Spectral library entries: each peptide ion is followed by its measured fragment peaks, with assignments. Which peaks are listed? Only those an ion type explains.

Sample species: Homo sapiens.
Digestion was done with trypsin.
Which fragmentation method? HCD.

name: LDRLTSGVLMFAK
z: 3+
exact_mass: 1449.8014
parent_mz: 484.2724
mz_array: [743.402, 609.341, 496.257, 365.217, 120.081, 218.149, 814.475, 842.470, 129.102, 147.112, 715.407, 245.131, 217.136, 385.218, 130.086, 104.053, 392.199, 251.120, 725.391, 279.115, 669.362, 200.139, 765.430, 599.349, 468.255, 350.152, 581.339, 201.123, 852.460, 686.380, 955.554, 191.117, 357.224, 498.301, 368.191, 486.265, 270.179, 219.112, 463.236, 708.409, 244.128, 571.354, 658.387]
intensity_array: [1.00, 0.69, 0.69, 0.63, 0.52, 0.48, 0.45, 0.43, 0.41, 0.36, 0.25, 0.23, 0.18, 0.18, 0.17, 0.16, 0.16, 0.14, 0.13, 0.13, 0.10, 0.10, 0.10, 0.10, 0.09, 0.08, 0.08, 0.08, 0.07, 0.07, 0.07, 0.06, 0.06, 0.06, 0.05, 0.05, 0.05, 0.05, 0.05, 0.05, 0.05, 0.05, 0.04]
annotation: ["b7", "y5", "y4", "y3", "F immonium", "y2", "a8", "b8", "y1-H2O", "y1", "a7", "int(LM)", "int(LM-CO)", "b3", "y1-NH3", "M immonium", "int(LMF)", "int(MF-CO)", "b7-H2O", "int(MF)", "y12(2+)", "y2-H2O", "y7", "b5", "y9-H2O(2+)", "int(MFA)", "b5-H2O", "a2", "y8", "b6", "b9", "int(FA-CO)", "a3", "b4", "b3-NH3", "int(DRLT)", "int(GVL)", "int(FA)", "int(LMFA)", "y6", "int(SGV)", "a5", "a6"]
P(correct): 99%

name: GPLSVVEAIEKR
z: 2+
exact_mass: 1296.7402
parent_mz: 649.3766
mz_array: [844.489, 155.082, 127.087, 175.119, 1030.591, 745.421, 303.215, 943.559, 616.378, 268.165, 337.187, 1143.686, 102.056, 201.124, 355.199, 280.166, 201.087, 240.171, 173.129, 229.118, 545.347, 250.154, 300.156, 298.177, 432.258]
intensity_array: [1.00, 0.90, 0.88, 0.70, 0.68, 0.57, 0.44, 0.40, 0.35, 0.26, 0.18, 0.17, 0.16, 0.15, 0.14, 0.13, 0.11, 0.10, 0.10, 0.09, 0.09, 0.09, 0.08, 0.08, 0.07]
annotation: ["y7", "b2", "a2", "y1", "y9", "y6", "y2", "y8", "y5", "b3", "b4-H2O", "y10", "E immonium", "int(LS)", "b4", "int(PLS-H2O)", "int(EA)", "a3", "int(LS-CO)", "int(VE)", "y4", "b3-H2O", "int(VEA)", "int(PLS)", "y3"]
P(correct): 99%

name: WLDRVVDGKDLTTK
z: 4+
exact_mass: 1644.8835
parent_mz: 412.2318
mz_array: [381.724, 129.103, 577.324, 487.279, 159.093, 407.975, 349.211, 147.114, 130.087, 248.163, 408.225, 434.225, 462.298, 201.125, 449.584, 186.125, 272.179, 470.278, 877.469, 439.238, 229.120, 559.314, 385.220, 484.292, 584.300, 277.642, 653.348, 301.151, 752.415, 230.152, 372.720, 674.374, 673.872]
intensity_array: [1.00, 0.92, 0.84, 0.78, 0.77, 0.53, 0.37, 0.34, 0.30, 0.29, 0.27, 0.23, 0.21, 0.19, 0.16, 0.16, 0.15, 0.13, 0.11, 0.11, 0.10, 0.09, 0.09, 0.08, 0.08, 0.08, 0.08, 0.08, 0.07, 0.07, 0.04, 0.04, 0.04]
annotation: ["y7(2+)", "y1-H2O", "y5", "y13(3+)", "W immonium", "precursor-NH3(4+)", "y3", "y1", "y1-NH3", "y2", "precursor-NH3(4+) iso1", "b7-NH3(2+)", "y4", "int(LD-CO)", "y12(3+)", "int(GK)", "a2", "int(DRVV)", "y8", "y8(2+)", "int(LD)", "y5-H2O", "b6(2+)", "int(LDRV)", "b10-NH3(2+)", "b4-NH3(2+)", "b5-NH3", "int(DGK)", "b6-NH3", "y2-H2O", "y7-H2O(2+)", "y12(2+) iso1", "y12(2+)"]
P(correct): 99%

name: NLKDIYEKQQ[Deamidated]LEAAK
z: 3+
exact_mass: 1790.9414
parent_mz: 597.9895
mz_array: [592.316, 129.103, 782.911, 788.415, 200.139, 719.368, 718.873, 147.113, 660.360, 136.076, 661.354, 228.135, 458.757, 130.086, 1004.539, 522.282, 229.119, 876.448, 531.320, 584.346, 709.861, 201.124, 773.906, 218.150]
intensity_array: [1.00, 0.91, 0.90, 0.73, 0.71, 0.54, 0.49, 0.46, 0.38, 0.37, 0.32, 0.29, 0.17, 0.15, 0.14, 0.13, 0.13, 0.12, 0.10, 0.10, 0.10, 0.10, 0.10, 0.07]
annotation: ["precursor-NH3(3+)", "y1-H2O", "y13(2+)", "y7", "a2", "y12(2+) iso1", "y12(2+)", "y1", "y6", "Y immonium", "y11(2+)", "b2", "y8(2+)", "y1-NH3", "b8", "y13(3+)", "int(DI)", "b7", "y5", "b5", "y12-H2O(2+)", "y2-NH3", "y13-H2O(2+)", "y2"]
P(correct): 90%
Next best: NLKDIYEKQ[Deamidated]QLEAAK	5%